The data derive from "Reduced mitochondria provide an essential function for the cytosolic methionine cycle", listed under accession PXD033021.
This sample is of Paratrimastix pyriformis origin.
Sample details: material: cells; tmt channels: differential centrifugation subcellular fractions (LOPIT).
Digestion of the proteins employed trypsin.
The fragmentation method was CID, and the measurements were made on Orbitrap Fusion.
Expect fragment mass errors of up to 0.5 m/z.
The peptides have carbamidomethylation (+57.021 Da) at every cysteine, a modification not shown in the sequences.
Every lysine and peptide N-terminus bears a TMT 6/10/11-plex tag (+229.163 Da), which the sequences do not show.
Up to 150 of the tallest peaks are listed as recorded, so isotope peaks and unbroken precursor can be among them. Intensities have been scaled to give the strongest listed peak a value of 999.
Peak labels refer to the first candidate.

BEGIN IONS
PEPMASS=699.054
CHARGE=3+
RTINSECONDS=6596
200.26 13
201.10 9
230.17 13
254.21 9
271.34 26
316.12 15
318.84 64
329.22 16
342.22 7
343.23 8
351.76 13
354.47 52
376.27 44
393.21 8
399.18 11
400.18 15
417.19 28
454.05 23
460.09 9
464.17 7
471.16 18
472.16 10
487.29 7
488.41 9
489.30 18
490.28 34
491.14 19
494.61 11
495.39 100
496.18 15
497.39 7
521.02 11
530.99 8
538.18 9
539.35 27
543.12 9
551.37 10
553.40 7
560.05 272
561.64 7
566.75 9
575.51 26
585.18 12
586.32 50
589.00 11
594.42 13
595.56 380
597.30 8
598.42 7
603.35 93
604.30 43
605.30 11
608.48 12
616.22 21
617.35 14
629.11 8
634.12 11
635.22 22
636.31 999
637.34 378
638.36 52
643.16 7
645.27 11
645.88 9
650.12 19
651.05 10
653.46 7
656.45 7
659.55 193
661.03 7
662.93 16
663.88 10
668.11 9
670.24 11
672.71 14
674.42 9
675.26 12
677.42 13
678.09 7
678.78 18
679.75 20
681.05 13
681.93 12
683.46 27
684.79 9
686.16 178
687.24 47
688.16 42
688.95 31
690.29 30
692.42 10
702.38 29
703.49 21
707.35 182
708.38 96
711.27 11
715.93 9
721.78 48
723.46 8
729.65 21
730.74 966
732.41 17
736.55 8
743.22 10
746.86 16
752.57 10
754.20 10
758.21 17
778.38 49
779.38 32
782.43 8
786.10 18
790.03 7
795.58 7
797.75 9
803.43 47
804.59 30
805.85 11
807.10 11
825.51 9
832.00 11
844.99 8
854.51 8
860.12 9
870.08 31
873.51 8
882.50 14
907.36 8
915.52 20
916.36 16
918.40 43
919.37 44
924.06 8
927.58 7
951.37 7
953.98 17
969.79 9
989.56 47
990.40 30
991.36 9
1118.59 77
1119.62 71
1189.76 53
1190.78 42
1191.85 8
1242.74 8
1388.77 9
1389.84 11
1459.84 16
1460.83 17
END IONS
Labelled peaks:
y1 +K: 376.27
y2 +Y: 539.35
y3 +P: 636.31
y3(2+): 318.84
y4 +A: 707.35
y5 +A: 778.38
b2 +PY: 490.28
b3 +L: 603.35
b4 +V: 702.38
b6 +TD: 918.40
b7 +A: 989.56
b7(2+): 495.39
b8 +E: 1118.59
b8(2+): 560.05
b9 +A: 1189.76
b9(2+): 595.56
b10(2+) +Q: 659.55
b12(2+) +AA: 730.74
y4-NH3: 690.29
b11-H2O(2+): 686.16
b3 M+1: 604.30
y3 M+1: 637.34
y4 M+1: 708.38
b7 M+1: 990.40
b9 M+1: 1190.78
Peptide candidates:
- PYLVTDAEAQAAPYK	0.99
Modified residues: only the fixed ones
Monoisotopic mass: 2094.1403 Da
Matched intensity: 70%
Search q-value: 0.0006
Observed mass: 2094.140 Da